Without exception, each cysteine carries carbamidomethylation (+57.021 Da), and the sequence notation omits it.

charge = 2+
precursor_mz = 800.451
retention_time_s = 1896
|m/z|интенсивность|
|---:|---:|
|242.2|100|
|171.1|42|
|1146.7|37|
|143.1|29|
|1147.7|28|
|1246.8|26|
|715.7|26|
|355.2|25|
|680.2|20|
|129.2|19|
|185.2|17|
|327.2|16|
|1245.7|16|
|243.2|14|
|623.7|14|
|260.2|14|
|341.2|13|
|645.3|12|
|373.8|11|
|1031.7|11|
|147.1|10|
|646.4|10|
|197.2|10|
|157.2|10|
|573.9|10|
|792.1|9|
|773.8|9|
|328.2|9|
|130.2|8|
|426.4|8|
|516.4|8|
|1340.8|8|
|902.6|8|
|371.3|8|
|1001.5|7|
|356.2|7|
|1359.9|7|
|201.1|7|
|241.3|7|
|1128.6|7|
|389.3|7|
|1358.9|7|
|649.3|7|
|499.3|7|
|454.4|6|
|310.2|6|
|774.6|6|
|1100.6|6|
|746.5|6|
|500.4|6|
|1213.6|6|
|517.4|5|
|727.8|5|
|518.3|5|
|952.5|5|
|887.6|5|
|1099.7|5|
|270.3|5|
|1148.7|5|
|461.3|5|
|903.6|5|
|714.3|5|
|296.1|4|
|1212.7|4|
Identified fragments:
147.1 → y1 +K
260.2 → y2 +L
389.3 → y3 +E
645.3 → y5 +KQ
902.6 → y7 +EK
1031.7 → y8 +E
516.4 → y8 2+
1146.7 → y9 +D
573.9 → y9 2+
1245.7 → y10 +V
623.7 → y10 2+
1358.9 → y11 +L
680.2 → y11 2+
715.7 → y12 2+ +A
171.1 → b2 +GL
242.2 → b3 +A
355.2 → b4 +L
454.4 → b5 +V
129.2 → y1-H2O
371.3 → y3-H2O
499.3 → y4-H2O
1128.6 → y9-H2O
143.1 → a2
327.2 → a4
426.4 → a5
1340.8 → b12 or y11-H2O
356.2 → b4 iso1
903.6 → y7 iso1
1147.7 → y9 iso1
1359.9 → y11 iso1
Hits:
1. GLALVDEEKKQELK, secure, 99%
Monoisotopic mass: 1598.8879 Da | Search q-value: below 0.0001 | Protein match: Ribonucleoside-diphosphate reductase subunit beta (nrdF2, I7FIW0)

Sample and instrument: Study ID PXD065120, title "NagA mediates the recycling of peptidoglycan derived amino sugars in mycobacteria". Species sampled: Mycolicibacterium smegmatis. Digestion enzyme: trypsin. Instrument = Orbitrap Fusion. Fragment tolerance: 0.5 m/z.